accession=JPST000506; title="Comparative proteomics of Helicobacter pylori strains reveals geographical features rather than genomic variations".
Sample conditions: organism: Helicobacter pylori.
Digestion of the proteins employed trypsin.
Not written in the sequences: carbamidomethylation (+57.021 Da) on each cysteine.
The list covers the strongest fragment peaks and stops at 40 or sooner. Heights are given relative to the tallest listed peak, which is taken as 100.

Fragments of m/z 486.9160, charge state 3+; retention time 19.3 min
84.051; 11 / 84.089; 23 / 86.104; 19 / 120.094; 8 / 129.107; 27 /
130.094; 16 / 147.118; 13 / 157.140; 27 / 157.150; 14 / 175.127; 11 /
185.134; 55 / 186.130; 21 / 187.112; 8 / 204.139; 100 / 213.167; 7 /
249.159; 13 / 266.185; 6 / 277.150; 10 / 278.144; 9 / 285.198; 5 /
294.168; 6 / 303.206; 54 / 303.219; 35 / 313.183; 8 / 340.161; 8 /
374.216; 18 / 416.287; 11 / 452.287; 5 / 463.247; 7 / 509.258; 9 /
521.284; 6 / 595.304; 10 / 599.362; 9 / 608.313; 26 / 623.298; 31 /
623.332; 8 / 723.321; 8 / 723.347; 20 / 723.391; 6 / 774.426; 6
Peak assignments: 294.168: b(2), 374.216: y(3), 509.258: b(4), 521.284: y(4), 595.304: a(5), 608.313: y(5), 623.298: b(5), 723.347: y(6)
Rank 1: RHTNNIDSFAQR
Conf.: 0.99
PTMs: none
Monoisotopic mass: 1457.7124 Da
Precursor mass error: +9.4 ppm
Share of listed intensity explained: 18%
Bond coverage: 7 of 11
Protein: Vacuolating cytotoxin autotransporter (vacA, P55981)
Protein's organism: Helicobacter pylori
Precursor neutral mass: 1457.726 Da
Stretches of unproven order: R1-H2, T3-N4, A10-R12